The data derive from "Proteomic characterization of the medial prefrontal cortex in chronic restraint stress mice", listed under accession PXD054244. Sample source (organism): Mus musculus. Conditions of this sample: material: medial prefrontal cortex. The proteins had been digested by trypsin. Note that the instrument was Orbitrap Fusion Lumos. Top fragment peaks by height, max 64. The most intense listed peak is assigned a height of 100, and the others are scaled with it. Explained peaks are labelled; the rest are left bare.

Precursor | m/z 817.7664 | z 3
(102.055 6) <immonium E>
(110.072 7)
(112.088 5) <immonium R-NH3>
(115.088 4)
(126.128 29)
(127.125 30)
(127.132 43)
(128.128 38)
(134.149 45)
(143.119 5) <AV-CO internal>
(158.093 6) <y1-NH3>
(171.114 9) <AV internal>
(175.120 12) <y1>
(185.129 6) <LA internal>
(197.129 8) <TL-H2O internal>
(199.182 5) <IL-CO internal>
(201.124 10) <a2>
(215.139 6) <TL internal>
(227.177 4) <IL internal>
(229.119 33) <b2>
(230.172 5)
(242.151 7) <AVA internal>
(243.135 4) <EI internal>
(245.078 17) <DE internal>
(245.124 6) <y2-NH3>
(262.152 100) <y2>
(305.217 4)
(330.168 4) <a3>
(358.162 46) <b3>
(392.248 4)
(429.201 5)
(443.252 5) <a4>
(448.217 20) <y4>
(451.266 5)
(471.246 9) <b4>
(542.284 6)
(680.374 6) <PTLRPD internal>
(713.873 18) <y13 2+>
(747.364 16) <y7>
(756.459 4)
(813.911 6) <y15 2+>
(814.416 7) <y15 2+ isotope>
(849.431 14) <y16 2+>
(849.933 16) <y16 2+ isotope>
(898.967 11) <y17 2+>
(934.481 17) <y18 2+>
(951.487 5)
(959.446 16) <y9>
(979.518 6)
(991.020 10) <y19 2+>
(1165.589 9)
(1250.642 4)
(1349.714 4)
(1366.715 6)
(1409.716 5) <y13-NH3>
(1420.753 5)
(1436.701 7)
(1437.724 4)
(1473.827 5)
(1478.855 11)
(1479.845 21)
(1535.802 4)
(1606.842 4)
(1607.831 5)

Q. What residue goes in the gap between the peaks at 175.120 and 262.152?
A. Gap 87.032: serine (S), residue mass 87.032.

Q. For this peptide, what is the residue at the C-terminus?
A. R, arginine.

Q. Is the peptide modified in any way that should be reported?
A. Negative.

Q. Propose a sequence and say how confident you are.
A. LDEILAVAAEPTLRPDIADADSR
Probability: 99%

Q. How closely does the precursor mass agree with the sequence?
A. The error is +4.9 ppm relative to the theoretical m/z of 817.7624.

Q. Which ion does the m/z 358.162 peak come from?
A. Peak at m/z 358.162, assigned b3: the first 3 residues (LDE), charge 1+.